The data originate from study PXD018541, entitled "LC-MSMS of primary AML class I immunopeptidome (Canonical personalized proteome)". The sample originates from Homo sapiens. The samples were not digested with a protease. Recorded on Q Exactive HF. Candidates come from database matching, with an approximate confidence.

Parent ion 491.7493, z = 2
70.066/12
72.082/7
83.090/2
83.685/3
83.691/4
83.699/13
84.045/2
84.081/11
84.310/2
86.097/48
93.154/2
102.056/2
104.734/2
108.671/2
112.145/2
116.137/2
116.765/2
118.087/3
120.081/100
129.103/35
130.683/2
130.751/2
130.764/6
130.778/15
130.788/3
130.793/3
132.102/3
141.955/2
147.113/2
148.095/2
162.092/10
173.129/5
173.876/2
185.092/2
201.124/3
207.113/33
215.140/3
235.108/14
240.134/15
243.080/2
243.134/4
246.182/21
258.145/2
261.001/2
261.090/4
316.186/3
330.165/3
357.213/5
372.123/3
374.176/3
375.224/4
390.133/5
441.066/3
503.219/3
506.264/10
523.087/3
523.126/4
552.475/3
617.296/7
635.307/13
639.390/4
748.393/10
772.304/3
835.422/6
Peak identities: y1+ +V = 118.087, y2+ +K = 246.182, y3+ +E = 375.224, y4+ +M = 506.264, y5+ +E = 635.307, y6+ +I = 748.393, y7+ +S = 835.422, b2+ +FS = 235.108, y3-H2O+ = 357.213, y5-H2O+ = 617.296, a2+ = 207.113, int(SI-CO) = 173.129, int(SI) = 201.124, int(IE-CO) = 215.140, int(EK-H2O) = 240.134, int(EM-H2O) = 243.080, int(IE) = 243.134, int(EK) = 258.145, int(EM) = 261.090, int(SIE) = 330.165, int(EME-H2O) = 372.123, int(IEM) = 374.176, int(EME) = 390.133, int(IEME) = 503.219, Imm-V = 72.082, Imm-E-H2O = 84.045, Imm-K-NH3 = 84.081, Imm-L/I = 86.097, Imm-E = 102.056, Imm-F = 120.081
Assignment: FSIEMEKV
Probability correct: 99%
Other possibilities: none close
PTMs: none | Elemental formula: C44H71N9O14S | Calculated mass: 981.4841 Da | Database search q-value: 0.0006 | Species: Homo sapiens | Residues whose order the peaks leave open: none